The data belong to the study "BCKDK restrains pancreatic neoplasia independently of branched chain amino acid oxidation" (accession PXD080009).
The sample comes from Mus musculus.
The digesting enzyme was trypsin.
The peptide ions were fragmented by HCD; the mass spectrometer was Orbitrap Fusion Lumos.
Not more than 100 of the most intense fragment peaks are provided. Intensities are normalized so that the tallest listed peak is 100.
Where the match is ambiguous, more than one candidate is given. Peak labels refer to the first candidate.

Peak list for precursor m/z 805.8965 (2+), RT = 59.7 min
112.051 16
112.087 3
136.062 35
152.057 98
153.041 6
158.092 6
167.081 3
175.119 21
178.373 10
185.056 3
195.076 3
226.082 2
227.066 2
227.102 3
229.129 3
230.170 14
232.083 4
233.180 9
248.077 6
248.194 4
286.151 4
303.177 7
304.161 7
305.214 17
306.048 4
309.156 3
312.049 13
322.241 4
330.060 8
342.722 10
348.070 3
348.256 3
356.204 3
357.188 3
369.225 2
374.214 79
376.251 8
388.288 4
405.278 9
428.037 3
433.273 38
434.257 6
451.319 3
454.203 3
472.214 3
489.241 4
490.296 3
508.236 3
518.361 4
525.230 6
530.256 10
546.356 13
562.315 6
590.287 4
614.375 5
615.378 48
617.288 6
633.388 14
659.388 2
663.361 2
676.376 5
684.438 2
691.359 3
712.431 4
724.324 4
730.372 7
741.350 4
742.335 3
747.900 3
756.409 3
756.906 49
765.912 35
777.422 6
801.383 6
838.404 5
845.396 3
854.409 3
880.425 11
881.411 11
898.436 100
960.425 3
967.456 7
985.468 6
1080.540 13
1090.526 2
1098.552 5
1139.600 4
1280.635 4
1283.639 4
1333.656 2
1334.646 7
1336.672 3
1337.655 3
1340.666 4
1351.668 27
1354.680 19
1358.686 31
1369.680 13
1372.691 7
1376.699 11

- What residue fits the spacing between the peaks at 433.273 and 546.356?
  The distance between the peaks is 113.083, which fits the residue mass of leucine or isoleucine (L/I), 113.084.

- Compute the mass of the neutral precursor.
  Taking the proton mass 1.00728 off the m/z and then multiplying by 2 gives 1609.778 Da.

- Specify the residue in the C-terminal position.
  Arginine (R)

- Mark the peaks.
  y1 +R: 175.119
y3 +GA: 303.177
y4 +A: 374.214
y5 +D: 489.241
y6 +T: 590.287
y8 +PN: 801.383
y9 +P: 898.436
b1 +(tmtpro)-Q: 433.273
b2 +L: 546.356
y1-NH3: 158.092
y2-NH3: 229.129
y3-NH3: 286.151
y4-H2O: 356.204
y4-NH3: 357.188
y5-NH3: 472.214
y9-H2O: 880.425
y9-NH3: 881.411
y10-H3PO4: 967.456
y11-H3PO4: 1080.540
b3-H3PO4: 615.378
b4-H3PO4: 712.431
b8-H3PO4: 1139.600
a1: 405.278
a2: 518.361
prec-H3PO4 2+: 756.906
internal-PPN: 309.156
internal-PPNTD: 525.230
imm. R-NH3: 112.087
intact tag: 305.214

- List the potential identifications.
  (tmtpro)-QLS(ph)PPNTDAGAR 99%

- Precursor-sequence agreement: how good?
  With a calculated m/z of 805.8966, the error comes to -0.1 ppm.

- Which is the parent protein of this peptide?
  Apoptotic chromatin condensation inducer in the nucleus (Acin1, Q9JIX8), residues 452 to 463.

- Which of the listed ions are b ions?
  b1 and b2.

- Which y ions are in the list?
  y1, y3, y4, y5, y6, y8 and y9.